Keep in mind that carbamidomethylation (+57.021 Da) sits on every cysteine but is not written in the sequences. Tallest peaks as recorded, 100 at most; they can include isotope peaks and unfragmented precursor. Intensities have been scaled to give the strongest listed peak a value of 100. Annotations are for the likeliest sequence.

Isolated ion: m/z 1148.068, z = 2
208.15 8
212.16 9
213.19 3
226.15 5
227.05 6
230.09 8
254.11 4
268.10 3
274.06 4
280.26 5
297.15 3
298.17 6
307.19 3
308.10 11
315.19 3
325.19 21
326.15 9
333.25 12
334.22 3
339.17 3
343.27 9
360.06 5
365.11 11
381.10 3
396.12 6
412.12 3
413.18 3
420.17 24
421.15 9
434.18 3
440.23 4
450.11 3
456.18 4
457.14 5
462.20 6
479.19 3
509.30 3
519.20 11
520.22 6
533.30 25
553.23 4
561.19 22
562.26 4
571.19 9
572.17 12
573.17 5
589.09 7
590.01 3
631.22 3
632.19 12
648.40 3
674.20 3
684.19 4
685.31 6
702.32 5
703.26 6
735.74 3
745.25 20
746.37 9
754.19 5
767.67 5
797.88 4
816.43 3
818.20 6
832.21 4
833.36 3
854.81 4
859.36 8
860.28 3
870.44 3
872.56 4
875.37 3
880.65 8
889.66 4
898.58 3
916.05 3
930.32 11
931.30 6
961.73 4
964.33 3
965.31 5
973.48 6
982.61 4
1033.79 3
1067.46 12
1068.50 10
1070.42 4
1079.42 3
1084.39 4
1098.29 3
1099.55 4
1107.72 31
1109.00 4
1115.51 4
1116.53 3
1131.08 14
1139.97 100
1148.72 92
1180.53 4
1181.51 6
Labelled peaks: y2 +WK at 333.25 | y3 +S at 420.17 | y4 +V at 519.20 | y5 +E at 648.40 | y6 +P at 745.25 | y7 +N at 859.36 | y8 +A at 930.32 | y9 +H at 1067.46 | y10 +L at 1180.53 | b2 +QT at 230.09 | b3 +I at 343.27 | b5 +MD at 589.09 | b6 +I at 702.32 | b9 +FEH at 1115.51 | y5-NH3 at 631.22 | b2-H2O at 212.16 | b3-H2O at 325.19 | b4-H2O at 456.18 | b4-NH3 at 457.14 | b5-H2O at 571.19 | b5-NH3 at 572.17 | b6-H2O at 684.19 | b6-NH3 at 685.31 | a5 at 561.19 | precursor-NH3^2 at 1139.97 | y3 M+1 at 421.15 | b5-NH3 M+1 at 573.17 | b5 M+1 at 590.01 | y6 M+1 at 746.37 | y7 M+1 at 860.28 | y8 M+1 at 931.30 | y9 M+1 at 1068.50 | b9 M+1 at 1116.53
Candidate: QTIMDIFEHLHANPEVSWK (confidence 0.99)
Theoretical neutral mass: 2294.1154 Da
Protein: Amidohydrolase AmhX (amhX, P54983)
Protein positions: 10-28
Taxon: Bacillus subtilis
Observed mass: 2294.121 Da

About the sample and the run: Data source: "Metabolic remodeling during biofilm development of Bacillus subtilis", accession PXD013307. Material from Bacillus subtilis subsp. subtilis NCIB 3610 = ATCC 6051 = DSM 10 was analysed. Experimental condition: strain: NCIB 3610; material: pellicle biofilm cells; time: 28 h. Digestion enzyme: trypsin. The peptide ions were fragmented by HCD. Fragment m/z values are accurate only to about 0.5.